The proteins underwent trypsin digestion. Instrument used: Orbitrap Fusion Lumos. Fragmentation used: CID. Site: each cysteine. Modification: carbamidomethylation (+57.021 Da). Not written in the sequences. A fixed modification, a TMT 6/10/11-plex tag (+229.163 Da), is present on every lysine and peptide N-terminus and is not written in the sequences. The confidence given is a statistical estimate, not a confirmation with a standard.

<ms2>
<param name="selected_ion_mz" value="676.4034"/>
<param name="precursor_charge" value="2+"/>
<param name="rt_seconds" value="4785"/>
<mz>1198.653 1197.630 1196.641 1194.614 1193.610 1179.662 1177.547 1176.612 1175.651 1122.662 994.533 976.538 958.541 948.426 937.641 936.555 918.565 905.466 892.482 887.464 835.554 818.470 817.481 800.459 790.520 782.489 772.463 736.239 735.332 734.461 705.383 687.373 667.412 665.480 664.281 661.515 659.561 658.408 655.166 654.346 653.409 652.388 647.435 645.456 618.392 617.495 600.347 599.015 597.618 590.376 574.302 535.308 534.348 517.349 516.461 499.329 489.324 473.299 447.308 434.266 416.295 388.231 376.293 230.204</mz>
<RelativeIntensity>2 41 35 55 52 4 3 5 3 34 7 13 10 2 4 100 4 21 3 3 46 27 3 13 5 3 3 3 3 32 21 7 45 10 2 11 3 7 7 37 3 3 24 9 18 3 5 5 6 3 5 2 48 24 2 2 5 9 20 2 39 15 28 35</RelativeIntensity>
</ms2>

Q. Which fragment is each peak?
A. 447.31 (y2); 534.35 (y3); 647.44 (y4); 734.46 (y5); 936.56 (y7); 705.38 (b4); 818.47 (b5); 976.54 (b7); 817.48 (y6-18); 918.57 (y7-18); 600.35 (b3-18); 687.37 (b4-18); 800.46 (b5-18); 887.46 (b6-18); 958.54 (b7-18); 667.41 (parent-18^2+)

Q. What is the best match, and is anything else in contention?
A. WTTSLSAK (very strong, 99%)

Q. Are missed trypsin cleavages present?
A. No missed cleavages.

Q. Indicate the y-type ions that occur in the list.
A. y2, y3, y4, y5 and y7.

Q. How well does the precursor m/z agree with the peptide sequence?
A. Expected m/z 676.4029; deviation +0.7 ppm.